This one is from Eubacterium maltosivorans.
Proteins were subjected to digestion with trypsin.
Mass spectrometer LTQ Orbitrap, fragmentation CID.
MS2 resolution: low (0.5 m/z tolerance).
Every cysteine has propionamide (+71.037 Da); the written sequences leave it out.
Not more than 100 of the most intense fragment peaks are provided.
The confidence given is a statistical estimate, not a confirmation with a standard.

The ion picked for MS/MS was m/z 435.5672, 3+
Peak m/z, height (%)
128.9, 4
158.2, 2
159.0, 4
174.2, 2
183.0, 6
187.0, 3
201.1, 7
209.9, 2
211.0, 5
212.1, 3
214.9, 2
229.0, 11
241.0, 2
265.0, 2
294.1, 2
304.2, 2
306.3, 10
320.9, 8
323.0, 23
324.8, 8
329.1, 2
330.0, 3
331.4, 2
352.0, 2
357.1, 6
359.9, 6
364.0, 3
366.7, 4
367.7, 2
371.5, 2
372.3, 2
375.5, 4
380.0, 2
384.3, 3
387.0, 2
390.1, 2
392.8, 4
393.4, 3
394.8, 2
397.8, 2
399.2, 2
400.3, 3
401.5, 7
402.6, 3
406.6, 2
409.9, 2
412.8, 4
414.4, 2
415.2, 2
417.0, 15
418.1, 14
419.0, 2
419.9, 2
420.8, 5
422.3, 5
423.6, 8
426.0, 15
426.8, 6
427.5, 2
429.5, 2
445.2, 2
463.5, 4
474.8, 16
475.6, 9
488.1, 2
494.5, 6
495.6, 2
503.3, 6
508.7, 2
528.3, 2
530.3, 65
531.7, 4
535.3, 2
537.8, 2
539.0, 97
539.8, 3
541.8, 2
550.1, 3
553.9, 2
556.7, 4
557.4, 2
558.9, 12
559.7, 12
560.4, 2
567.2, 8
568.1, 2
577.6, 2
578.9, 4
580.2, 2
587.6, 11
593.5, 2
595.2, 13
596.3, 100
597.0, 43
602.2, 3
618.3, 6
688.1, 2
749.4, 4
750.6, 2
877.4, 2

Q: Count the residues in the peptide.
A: The peptide is 12 residues long.

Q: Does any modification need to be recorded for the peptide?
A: None.

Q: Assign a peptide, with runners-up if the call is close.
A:
#1 IDQAKMDATLAK (0.99)

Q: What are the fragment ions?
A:
229.0 → b(2)
357.1 → b(3)
474.8 → y(9) 2+
503.3 → y(5)
530.3 → y(10)-NH3 2+ or y(10)-H2O 2+
539.0 → y(10) 2+
596.3 → y(11) 2+
618.3 → y(6)
749.4 → y(7)
750.6 → y(7) iso1

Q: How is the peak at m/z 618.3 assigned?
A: The m/z 618.3 peak is y(6), meaning the last 6 residues (DATLAK), charge 1+.

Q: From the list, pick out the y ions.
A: y5, y6, y7, y9, y10 and y11.

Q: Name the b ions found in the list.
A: b2 and b3.

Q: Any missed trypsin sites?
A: Total missed: 1 (after K5).